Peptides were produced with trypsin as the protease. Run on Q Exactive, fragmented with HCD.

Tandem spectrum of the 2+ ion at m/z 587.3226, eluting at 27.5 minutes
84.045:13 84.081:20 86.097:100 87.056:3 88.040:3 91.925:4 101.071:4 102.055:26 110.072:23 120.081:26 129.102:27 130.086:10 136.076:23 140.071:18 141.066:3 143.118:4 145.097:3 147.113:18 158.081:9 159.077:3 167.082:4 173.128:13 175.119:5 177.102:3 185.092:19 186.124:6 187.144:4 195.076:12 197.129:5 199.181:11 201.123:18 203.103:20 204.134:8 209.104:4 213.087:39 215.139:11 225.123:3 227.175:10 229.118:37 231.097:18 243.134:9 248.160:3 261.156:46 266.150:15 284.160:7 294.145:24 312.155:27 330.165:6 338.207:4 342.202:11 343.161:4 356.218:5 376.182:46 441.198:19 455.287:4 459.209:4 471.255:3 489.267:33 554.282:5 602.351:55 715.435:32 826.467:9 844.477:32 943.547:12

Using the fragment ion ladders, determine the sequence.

Taking the precursor at m/z 587.3226 with its charge of 2+, we get a neutral mass of 1172.631 Da.

y ladder (C-terminus first), start = water + proton (19.018):
y1 147.113: +128.095 = K
y2 204.134: +57.021 = G
y3 261.156: +57.022 = G
y4 376.182: +115.026 = D
y5 489.267: +113.085 = L/I
y6 602.351: +113.084 = L/I
y7 715.435: +113.084 = L/I
y8 844.477: +129.042 = E
y9 943.547: +99.070 = V
End of the y ladder to MH+: 230.09 = a gap (could be E + T, or M + V, in either order)

Stepping through the b ions from the N-terminus, beginning from a proton (1.007):
b2 231.097: +230.090 = a gap (could be E + T, or M + V, in either order)
b3 330.165: +99.068 = V
b4 459.209: +129.044 = E

Sequence with mass gaps: (230.090 Da)VELLLDGGK. Mass does not tell L from I, so L stands for either.

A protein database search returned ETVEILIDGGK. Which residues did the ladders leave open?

Gap 230.090 -> ET (230.090)
The peptide's calculated mass is 1172.629 Da.

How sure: 99%
Fragment matches: 86.097 -> imm(L/I); 602.351 -> y6; 261.156 -> y3; 376.182 -> y4; 213.087 -> b2-H2O; 229.118 -> int VE; 489.267 -> y5; 715.435 -> y7; 844.477 -> y8; 129.102 -> y1-H2O; 312.155 -> b3-H2O; 102.055 -> a1; 203.103 -> a2; 84.081 -> imm(K-NH3); 441.198 -> b4-H2O; 201.123 -> int TV; 231.097 -> b2; 147.113 -> y1; 84.045 -> imm(E-H2O); 173.128 -> int TV-CO; 943.547 -> y9; 199.181 -> int IL-CO; 342.202 -> int VEI; 215.139 -> int EI-CO; 130.086 -> y1-NH3; 227.175 -> int IL; 243.134 -> int EI; 826.467 -> y8-H2O; 204.134 -> y2; 330.165 -> b3; 186.124 -> y2-H2O; 554.282 -> b5-H2O; 356.218 -> int EIL; 338.207 -> int EIL-H2O; 455.287 -> int VEIL; 459.209 -> b4; 343.161 -> int IDGG; 225.123 -> int EI-H2O; 88.040 -> imm(D); 471.255 -> y5-H2O